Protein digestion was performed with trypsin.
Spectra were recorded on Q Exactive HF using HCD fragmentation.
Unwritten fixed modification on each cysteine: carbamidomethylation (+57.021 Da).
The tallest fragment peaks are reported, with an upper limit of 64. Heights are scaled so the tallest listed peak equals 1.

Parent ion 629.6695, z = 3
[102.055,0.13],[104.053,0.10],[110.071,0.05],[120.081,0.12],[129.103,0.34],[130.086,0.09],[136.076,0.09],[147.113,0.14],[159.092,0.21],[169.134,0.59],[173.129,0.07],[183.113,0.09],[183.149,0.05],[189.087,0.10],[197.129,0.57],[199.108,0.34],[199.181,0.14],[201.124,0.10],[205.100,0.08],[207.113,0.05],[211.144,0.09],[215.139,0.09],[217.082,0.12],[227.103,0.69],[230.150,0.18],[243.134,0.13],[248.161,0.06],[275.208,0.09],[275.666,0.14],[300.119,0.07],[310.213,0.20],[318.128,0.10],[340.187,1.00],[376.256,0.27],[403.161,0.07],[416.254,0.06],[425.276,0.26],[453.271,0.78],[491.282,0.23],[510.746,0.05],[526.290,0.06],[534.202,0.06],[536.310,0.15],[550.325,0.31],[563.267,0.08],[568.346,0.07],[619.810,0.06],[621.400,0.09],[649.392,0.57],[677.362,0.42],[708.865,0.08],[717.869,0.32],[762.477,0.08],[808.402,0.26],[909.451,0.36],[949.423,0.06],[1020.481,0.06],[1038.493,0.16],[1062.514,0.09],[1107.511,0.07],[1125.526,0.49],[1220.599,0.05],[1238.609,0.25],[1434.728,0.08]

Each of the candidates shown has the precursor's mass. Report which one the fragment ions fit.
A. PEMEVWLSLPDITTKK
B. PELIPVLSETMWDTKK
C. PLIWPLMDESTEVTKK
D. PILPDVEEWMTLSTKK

The peptide is PELIPVLSETMWDTKK (B). Match counts for b and y ions: 4 for A, 20 for B, 4 for C and 5 for D.

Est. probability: 0.99
Peaks accounted for: 147.113: y1 | 275.208: y2 | 376.256: y3 | 491.282: y4 | 677.362: y5 | 808.402: y6 | 909.451: y7 | 1038.493: y8 | 1125.526: y9 | 563.267: y9++ | 1238.609: y10 | 619.810: y10++ | 1434.728: y12 | 717.869: y12++ | 227.103: b2 | 340.187: b3 | 453.271: b4 | 550.325: b5 | 649.392: b6 | 762.477: b7 | 129.103: y1-H2O | 130.086: y1-NH3 | 1020.481: y8-H2O | 510.746: y8-H2O++ | 1107.511: y9-H2O | 1220.599: y10-H2O | 708.865: y12-H2O++ | 199.108: a2 | 425.276: a4 | 621.400: a6 | 169.134: internal PV-CO | 173.129: internal LS-CO | 183.113: internal LS-H2O | 183.149: internal IP-CO | 189.087: internal SE-CO | 197.129: internal PV | 201.124: internal LS | 211.144: internal IP | 215.139: internal EL-CO | 217.082: internal SE | 230.150: internal TK | 243.134: internal EL | 310.213: internal IPV | 318.128: internal MW | 403.161: internal WDT | 526.290: internal PVLSE | 534.202: internal TMWD | 102.055: immonium E | 104.053: immonium M | 159.092: immonium W